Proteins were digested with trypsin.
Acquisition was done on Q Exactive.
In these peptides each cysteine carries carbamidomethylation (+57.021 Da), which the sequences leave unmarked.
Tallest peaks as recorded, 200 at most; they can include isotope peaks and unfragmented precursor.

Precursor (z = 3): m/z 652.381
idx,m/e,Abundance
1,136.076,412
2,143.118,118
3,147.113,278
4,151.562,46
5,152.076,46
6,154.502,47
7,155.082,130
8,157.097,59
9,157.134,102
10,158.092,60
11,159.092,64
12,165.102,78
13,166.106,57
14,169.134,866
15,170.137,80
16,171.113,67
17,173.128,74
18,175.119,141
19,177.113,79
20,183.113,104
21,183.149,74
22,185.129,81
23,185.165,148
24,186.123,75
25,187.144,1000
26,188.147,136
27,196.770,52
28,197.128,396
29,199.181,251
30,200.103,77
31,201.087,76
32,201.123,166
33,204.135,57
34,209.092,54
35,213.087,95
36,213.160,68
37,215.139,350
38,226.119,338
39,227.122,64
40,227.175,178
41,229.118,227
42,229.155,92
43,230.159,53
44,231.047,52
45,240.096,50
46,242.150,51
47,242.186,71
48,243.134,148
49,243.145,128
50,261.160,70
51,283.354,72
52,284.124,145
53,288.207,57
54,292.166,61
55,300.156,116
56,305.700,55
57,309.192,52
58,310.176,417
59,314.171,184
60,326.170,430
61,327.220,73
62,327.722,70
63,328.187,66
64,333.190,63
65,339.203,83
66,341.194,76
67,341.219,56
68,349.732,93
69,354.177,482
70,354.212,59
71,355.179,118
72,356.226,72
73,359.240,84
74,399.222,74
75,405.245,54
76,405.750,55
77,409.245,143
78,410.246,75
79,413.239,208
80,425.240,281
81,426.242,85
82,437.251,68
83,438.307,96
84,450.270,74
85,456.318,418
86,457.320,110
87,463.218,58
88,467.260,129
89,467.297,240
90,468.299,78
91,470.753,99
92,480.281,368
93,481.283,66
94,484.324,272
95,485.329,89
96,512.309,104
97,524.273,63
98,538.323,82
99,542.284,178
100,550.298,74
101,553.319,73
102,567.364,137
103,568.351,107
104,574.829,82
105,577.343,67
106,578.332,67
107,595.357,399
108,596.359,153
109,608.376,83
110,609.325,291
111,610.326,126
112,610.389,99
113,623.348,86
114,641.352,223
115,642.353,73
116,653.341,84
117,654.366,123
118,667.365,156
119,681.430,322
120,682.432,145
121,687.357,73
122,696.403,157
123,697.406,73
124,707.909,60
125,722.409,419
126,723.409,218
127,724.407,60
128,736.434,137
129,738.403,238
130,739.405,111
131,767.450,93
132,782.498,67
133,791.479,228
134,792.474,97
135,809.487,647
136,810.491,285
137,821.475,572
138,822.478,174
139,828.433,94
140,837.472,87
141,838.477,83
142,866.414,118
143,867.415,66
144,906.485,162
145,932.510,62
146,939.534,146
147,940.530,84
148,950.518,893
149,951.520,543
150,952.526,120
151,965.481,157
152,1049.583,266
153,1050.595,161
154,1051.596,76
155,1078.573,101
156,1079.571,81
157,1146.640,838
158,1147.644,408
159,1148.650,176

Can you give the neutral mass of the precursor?
Mass (neutral) 1954.121 Da, computed as (m/z − 1.00728) × 3.

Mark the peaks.
mz,ion
187.144,a2
950.518,y8
1146.640,y10
809.487,b8
821.475,y7
951.520,y8 iso1
354.177,PGAQ internal
326.170,PVE internal
722.409,y6
456.318,b4
310.176,y2
136.076,imm(Y)
1147.644,y10 iso1
197.128,b2-H2O
480.281,y4
215.139,b2
226.119,QP internal
681.430,b7
609.325,y5
810.491,b8 iso1
425.240,PVEV internal
147.113,y1
1049.583,y9
791.479,b8-H2O
229.118,VE internal
723.409,y6 iso1
413.239,VLEA internal
314.171,LEA internal
1148.650,y10 iso2
822.478,y7 iso1
201.123,VE-CO internal
1050.595,y9 iso1
667.365,PVEVLE internal
185.165,VL-CO internal
243.134,LE internal
682.432,b7 iso1
409.245,y3
188.147,a2 iso1
155.082,PG internal
610.326,y5 iso1
952.526,y8 iso2
143.118,AV-CO internal
355.179,PGAQ internal iso1
300.156,EAV internal
457.320,b4 iso1
610.389,b6
438.307,b4-H2O
426.242,PVEV internal iso1
339.203,LPGA internal
538.323,PVEVL internal
200.103,AQ internal
201.087,EA internal
1051.596,y9 iso2
410.246,y3 iso1
550.298,PGAQPV internal
242.186,LK internal
213.160,VL internal
171.113,AV internal
481.283,y4 iso1
328.187,VEV internal
227.122,QP internal iso1
932.510,y8-H2O
292.166,y2-H2O
724.407,y6 iso2
463.218,EAVY internal
341.219,b7++
405.750,b8++ iso1
305.700,b6++
405.245,b8++

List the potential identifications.
1. TLKLPGAQPVEVLEAVYK - 99%

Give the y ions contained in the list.
y1, y2, y3, y4, y5, y6, y7, y8, y9 and y10.

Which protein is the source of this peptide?
E1 ubiquitin-activating enzyme (A0A8C4HKC1), residues 702 to 719 (shared; other genes: 9).

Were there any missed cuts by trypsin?
Cleavage was missed after K3, for a total of 1.

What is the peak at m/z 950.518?
At m/z 950.518 the ion is y8, which denotes the last 8 residues (EVLEAVYK), charge 1+.